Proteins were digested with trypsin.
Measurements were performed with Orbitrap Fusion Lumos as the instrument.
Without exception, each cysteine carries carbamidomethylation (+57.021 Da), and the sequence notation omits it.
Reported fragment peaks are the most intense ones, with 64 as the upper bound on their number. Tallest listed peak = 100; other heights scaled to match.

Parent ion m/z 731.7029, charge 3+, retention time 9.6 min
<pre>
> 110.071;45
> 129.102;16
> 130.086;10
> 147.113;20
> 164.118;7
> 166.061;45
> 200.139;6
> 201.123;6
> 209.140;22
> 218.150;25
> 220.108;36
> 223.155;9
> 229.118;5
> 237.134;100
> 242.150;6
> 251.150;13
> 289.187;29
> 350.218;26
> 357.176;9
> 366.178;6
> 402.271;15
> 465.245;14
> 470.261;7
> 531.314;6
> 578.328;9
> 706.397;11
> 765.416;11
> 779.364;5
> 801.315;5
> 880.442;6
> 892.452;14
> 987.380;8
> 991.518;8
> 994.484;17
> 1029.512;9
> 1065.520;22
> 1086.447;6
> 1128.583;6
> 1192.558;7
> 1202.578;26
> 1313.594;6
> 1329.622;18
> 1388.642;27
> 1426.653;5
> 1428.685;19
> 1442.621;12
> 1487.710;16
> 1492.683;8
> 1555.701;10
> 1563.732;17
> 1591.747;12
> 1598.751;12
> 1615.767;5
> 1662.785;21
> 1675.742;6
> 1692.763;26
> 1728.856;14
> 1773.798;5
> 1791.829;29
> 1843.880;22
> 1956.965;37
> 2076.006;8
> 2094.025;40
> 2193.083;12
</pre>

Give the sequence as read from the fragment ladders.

The precursor is at m/z 731.7029, its charge is 3+, and its neutral mass is 2192.087 Da.

For the y series, read from the C-terminus and start from water plus a proton (19.018):
y1 147.113: +128.095 = K
y2 218.150: +71.037 = A
y3 289.187: +71.037 = A
y4 402.271: +113.084 = L/I
y5 531.314: +129.043 = E
y7 765.416: +234.102 = maybe A + Y, or F + S, or H + P; order not shown
y8 880.442: +115.026 = D
y9 994.484: +114.042 = N
y10 1065.520: +71.036 = A
y11 1202.578: +137.058 = H
y? 1388.642: +186.064 = maybe W, or A + D, or E + G; order not shown
y? 1487.710: +99.068 = V
y? 1615.767: +128.057 = Q
y? 1728.856: +113.089 = L/I
y? 1843.880: +115.024 = D
y? 1956.965: +113.085 = L/I
y? 2094.025: +137.060 = H
Last y -> MH+ (whole peptide): 99.07 = V

In the b series, reading runs from the N-terminus and begins at a proton (1.007):
b2 237.134: +236.127 = maybe H + V; order not shown
b3 350.218: +113.084 = L/I
b4 465.245: +115.027 = D
b5 578.328: +113.083 = L/I
b? 991.518: +413.190 = a stretch of undetermined residues
b? 1128.583: +137.065 = H
b? 1428.685: +300.102 = a stretch of undetermined residues
b? 1591.747: +163.062 = Y
b? 1662.785: +71.038 = A
b? 1791.829: +129.044 = E

Reading, N- to C-terminus: VHLDLQV[186.064]HANDYAELAAK (unresolved stretches are given as masses). Any L could be I.

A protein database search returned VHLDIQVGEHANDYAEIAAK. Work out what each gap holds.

Gap 186.064 -> GE (186.064)
Its calculated mass is 2192.086 Da, and the precursor gives 2192.087.

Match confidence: 0.99
Marked peaks:
  110.071 imm H
  129.102 y1-H2O
  130.086 y1-NH3
  147.113 y1
  200.139 y2-H2O
  201.123 y2-NH3
  209.140 a2
  218.150 y2
  223.155 int(HL-CO)
  229.118 int(LD)
  237.134 b2
  242.150 int(IQ)
  251.150 int(HL)
  289.187 y3
  350.218 b3
  357.176 int(DIQ)
  366.178 int(HLD)
  402.271 y4
  465.245 b4
  470.261 int(LDIQ)
  531.314 y5
  578.328 b5
  765.416 y7
  880.442 y8
  991.518 b9
  994.484 y9
  1065.520 y10
  1128.583 b10
  1202.578 y11
  1388.642 y13
  1428.685 b13
  1487.710 y14
  1591.747 b14
  1598.751 y15-NH3
  1615.767 y15
  1662.785 b15
  1728.856 y16
  1791.829 b16
  1843.880 y17
  1956.965 y18
  2076.006 y19-H2O
  2094.025 y19
  2193.083 p